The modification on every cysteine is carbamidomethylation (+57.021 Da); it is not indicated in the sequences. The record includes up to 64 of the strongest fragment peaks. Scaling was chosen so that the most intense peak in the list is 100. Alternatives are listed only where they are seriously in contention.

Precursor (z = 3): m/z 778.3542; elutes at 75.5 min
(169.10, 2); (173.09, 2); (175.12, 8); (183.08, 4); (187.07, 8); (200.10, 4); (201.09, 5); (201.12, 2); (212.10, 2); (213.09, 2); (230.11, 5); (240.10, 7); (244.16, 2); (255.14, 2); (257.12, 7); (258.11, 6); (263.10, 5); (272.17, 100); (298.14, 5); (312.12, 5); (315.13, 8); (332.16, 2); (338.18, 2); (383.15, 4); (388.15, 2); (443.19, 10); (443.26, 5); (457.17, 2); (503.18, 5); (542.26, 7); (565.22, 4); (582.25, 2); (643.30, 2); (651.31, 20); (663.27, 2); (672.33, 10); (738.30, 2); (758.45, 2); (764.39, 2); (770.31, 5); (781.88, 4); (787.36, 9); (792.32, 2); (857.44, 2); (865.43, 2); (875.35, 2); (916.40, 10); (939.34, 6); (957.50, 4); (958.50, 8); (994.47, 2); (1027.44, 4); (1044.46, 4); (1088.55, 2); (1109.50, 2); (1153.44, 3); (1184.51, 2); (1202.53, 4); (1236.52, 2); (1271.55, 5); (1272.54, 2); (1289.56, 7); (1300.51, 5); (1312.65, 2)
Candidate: DAQQVTSNSLSGTQEDGLDDPR
Conf.: 99%
Elemental formula: C92H149N29O42 | Theoretical neutral mass: 2332.0415 Da | Error: -0.3 ppm | Matched intensity: 62% | Backbone bonds with an ion: 13 of 21 | Precursor neutral mass: 2332.041 Da | Order not fixed by the main ion series: D1-A2, S7-L10, G12-T13, G17-D20
Explained peaks:
(169.10, 2) [unknown]; (173.09, 2) [unknown]; (175.12, 8) [y1]; (183.08, 4) [unknown]; (187.07, 8) [b2]; (200.10, 4) [internal AQ]; (201.09, 5) [unknown]; (201.12, 2) [internal VT]; (212.10, 2) [internal TQ-H2O]; (213.09, 2) [internal DP]; (230.11, 5) [internal TQ]; (240.10, 7) [internal QE-H2O]; (244.16, 2) [unknown]; (255.14, 2) [y2-NH3]; (257.12, 7) [internal QQ]; (258.11, 6) [internal QE]; (263.10, 5) [unknown]; (272.17, 100) [y2]; (298.14, 5) [unknown]; (312.12, 5) [unknown]; (315.13, 8) [b3]; (332.16, 2) [unknown]; (338.18, 2) [unknown]; (383.15, 4) [unknown]; (388.15, 2) [unknown]; (443.19, 10) [b4]; (443.26, 5) [unknown]; (457.17, 2) [unknown]; (503.18, 5) [unknown]; (542.26, 7) [b5]; (565.22, 4) [unknown]; (582.25, 2) [unknown]; (643.30, 2) [b6]; (651.31, 20) [unknown]; (663.27, 2) [unknown]; (672.33, 10) [y6]; (738.30, 2) [unknown]; (758.45, 2) [unknown]; (764.39, 2) [unknown]; (770.31, 5) [unknown]; (781.88, 4) [unknown]; (787.36, 9) [y7]; (792.32, 2) [unknown]; (857.44, 2) [unknown]; (865.43, 2) [unknown]; (875.35, 2) [unknown]; (916.40, 10) [y8]; (939.34, 6) [unknown]; (957.50, 4) [unknown]; (958.50, 8) [unknown]; (994.47, 2) [unknown]; (1027.44, 4) [unknown]; (1044.46, 4) [y9]; (1088.55, 2) [unknown]; (1109.50, 2) [unknown]; (1153.44, 3) [unknown]; (1184.51, 2) [y11-H2O]; (1202.53, 4) [y11]; (1236.52, 2) [unknown]; (1271.55, 5) [y12-H2O]; (1272.54, 2) [y12-NH3]; (1289.56, 7) [y12]; (1300.51, 5) [unknown]; (1312.65, 2) [unknown]

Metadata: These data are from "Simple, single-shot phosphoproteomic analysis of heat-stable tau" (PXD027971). Species in the dataset: Macaca mulatta and Rattus norvegicus. The sample: material: dorsolateral prefrontal cortex; time: 25.3 years of age; age group: aged; extract: heat-stable fraction, total lysate (unenriched). Enzymatic digestion was performed using trypsin. Acquired on Q Exactive.